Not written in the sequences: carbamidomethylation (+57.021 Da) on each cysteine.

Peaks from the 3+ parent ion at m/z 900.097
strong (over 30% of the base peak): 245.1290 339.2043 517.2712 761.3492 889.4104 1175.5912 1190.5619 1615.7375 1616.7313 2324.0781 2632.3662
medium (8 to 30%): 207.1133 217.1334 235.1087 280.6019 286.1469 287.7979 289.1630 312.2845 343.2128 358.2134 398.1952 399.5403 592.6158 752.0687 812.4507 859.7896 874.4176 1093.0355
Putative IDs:
* GVYPFIYDKPSIENWQEDVENR - 0.60
Neutral mass: 2697.269 Da
Annotated peaks:
y13 iso1	1616.73
y13	1615.74
y6	761.35
y7	889.41
y4	517.27
y2	289.16
int PFI	358.21

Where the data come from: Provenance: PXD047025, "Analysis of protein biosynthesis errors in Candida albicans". Organism: Candida albicans. Sample details: strain: T0; genotype: wild type; material: cells; medium: YPD; time: exponential phase (OD 1.0-1.5). Digestion: trypsin. Recorded on Q Exactive.